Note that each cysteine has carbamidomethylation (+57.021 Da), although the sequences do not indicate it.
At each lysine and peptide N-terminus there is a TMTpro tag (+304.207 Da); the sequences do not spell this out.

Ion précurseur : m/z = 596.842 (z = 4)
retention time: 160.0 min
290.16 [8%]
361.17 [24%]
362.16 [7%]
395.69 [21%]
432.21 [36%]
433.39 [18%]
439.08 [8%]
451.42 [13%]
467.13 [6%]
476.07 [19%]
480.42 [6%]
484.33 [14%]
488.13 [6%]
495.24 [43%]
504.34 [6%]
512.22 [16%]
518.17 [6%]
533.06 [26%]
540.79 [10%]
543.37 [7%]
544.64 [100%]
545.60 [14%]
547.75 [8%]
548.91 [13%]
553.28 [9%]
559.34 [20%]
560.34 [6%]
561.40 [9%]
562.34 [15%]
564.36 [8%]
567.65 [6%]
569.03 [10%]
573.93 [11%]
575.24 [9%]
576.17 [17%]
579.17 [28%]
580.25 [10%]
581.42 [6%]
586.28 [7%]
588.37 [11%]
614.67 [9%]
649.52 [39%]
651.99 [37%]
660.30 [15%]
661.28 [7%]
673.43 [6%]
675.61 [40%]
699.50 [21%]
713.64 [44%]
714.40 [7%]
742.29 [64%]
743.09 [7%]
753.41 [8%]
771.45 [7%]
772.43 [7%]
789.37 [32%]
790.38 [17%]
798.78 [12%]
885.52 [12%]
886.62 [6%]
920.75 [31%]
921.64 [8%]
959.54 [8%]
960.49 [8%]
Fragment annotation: 290.16 -> y2+, 361.17 -> y3+, 432.21 -> y4+, 660.30 -> y6+, 789.37 -> y7+, 959.54 -> y9+, 480.42 -> y9++, 713.64 -> b10++, 742.29 -> b11++, 798.78 -> b12++, 920.75 -> b14++, 771.45 -> y7-H2O+, 544.64 -> y10++ or b7++, 649.52 -> y12++ or b9++, 885.52 -> b5-H2O+ or y8-NH3+, 362.16 -> y3+ iso1, 661.28 -> y6+ iso1, 790.38 -> y7+ iso1
Proposed sequence: RLETVALPLQGLEDLAADR
Assignment confidence: very strong
Theoretical neutral mass: 2383.3396 Da; Intensity explained: 44%; Backbone bonds with an ion: 8 of 18; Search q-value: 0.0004; Protein match: Microtubule-actin cross-linking factor 1, isoforms 1/2/3/4/5 (MACF1, Q9UPN3); Protein's organism: Homo sapiens

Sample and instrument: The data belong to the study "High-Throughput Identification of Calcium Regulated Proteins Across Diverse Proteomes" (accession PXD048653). Organism(s): Homo sapiens. Experimental condition: strain: HEK293T; material: cell lysate, soluble fraction after heating; treatment: thermal gradient 42-62 °C (PISA); fraction: 3. enzyme=trypsin. MS/MS on Orbitrap Eclipse, fragmentation by CID. Fragment tolerance: 0.5 m/z.